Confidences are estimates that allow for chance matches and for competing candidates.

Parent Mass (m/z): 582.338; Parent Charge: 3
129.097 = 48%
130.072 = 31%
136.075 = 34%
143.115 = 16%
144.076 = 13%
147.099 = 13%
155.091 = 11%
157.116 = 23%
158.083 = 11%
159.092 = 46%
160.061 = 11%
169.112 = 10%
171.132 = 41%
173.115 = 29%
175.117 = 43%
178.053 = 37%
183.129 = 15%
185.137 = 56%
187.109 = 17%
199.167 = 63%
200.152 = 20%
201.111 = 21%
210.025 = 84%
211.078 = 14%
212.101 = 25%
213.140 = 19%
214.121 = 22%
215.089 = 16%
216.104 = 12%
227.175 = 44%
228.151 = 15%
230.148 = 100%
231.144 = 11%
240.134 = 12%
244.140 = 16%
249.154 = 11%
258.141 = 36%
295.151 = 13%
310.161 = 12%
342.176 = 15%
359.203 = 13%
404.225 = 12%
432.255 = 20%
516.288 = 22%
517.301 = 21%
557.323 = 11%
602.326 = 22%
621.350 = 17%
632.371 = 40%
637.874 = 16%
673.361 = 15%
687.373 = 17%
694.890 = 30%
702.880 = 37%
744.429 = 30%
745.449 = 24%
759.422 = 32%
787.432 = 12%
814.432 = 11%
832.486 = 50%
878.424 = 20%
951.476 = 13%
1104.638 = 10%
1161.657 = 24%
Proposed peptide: [+57.0215]-SLVNLGGSKSISISVAR - favoured
Fragment matches:
m/z 230.148: a2
m/z 832.486: y8
m/z 175.117: y1
m/z 632.371: y6
m/z 694.890: y14(2+)
m/z 744.429: y15(2+)
m/z 173.115: y3(2+)
m/z 745.449: y7
m/z 1161.657: y12
m/z 432.255: y4
m/z 637.874: y13(2+)
m/z 342.176: internal NLGG
m/z 240.134: b2-H2O
m/z 1104.638: y11

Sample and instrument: Taxon: Mus musculus. Sample details: extract: anti-Kv1.2 immunoprecipitate (CHAPS-solubilised). Digestion: trypsin. Acquisition instrument: Q Exactive.